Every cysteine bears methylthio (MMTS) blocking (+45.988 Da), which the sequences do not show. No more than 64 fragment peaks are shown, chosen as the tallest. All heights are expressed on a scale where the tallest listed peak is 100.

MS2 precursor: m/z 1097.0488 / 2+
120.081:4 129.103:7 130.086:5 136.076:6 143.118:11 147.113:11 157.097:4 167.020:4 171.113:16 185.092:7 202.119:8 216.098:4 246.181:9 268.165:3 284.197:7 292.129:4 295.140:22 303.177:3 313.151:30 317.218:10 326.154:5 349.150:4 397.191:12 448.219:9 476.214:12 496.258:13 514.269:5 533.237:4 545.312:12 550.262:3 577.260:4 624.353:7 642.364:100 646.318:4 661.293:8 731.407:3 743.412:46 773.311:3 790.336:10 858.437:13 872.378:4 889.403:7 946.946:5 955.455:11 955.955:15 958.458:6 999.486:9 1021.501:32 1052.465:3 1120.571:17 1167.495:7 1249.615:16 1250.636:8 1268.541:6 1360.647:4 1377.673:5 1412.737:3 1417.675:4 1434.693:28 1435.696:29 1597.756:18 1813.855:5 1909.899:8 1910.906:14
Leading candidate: GLLPSQYGQEVYDTPPMAVK 0.99
Theoretical neutral mass: 2192.0824 Da; Mass error: +0.3 ppm; Share of listed intensity explained: 82%; Protein: Breast cancer anti-estrogen resistance protein 1 (BCAR1, P56945); Position in protein: 256-275; Organism: Homo sapiens; Order not fixed by the main ion series: G1-L2, P4-Q6, P16-M17
Matched peaks: 129.103: y1-H2O, 130.086: y1-NH3, 136.076: imm(Y), 143.118: a2, 147.113: y1, 157.097: int(PS-CO), 171.113: b2, 185.092: int(PS), 216.098: int(SQ), 246.181: y2, 284.197: b3, 292.129: int(QY), 295.140: int(PSQ-H2O), 313.151: int(PSQ), 317.218: y3, 326.154: int(PPM), 349.150: int(QYG), 397.191: int(PPMA), 476.214: int(PSQY), 496.258: int(PPMAV), 533.237: int(PSQYG), 545.312: y5, 642.364: y6, 661.293: int(PSQYGQ), 743.412: y7, 858.437: y8, 946.946: y17-NH3^2, 955.455: y17^2, 955.955: y17^2 M+1, 1021.501: y9, 1120.571: y10, 1249.615: y11, 1360.647: y12-NH3, 1377.673: y12, 1417.675: y13-NH3, 1434.693: y13, 1435.696: y13 M+1, 1597.756: y14, 1909.899: y17, 1910.906: y17 M+1

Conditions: Species in the dataset: Caenorhabditis elegans and Homo sapiens. Conditions of this sample: strain: HEK293; material: cells; extract: anti-HA immunoprecipitate; method: Q Exactive HF, HCD. Peptides were produced with trypsin as the protease. Frag. method: HCD.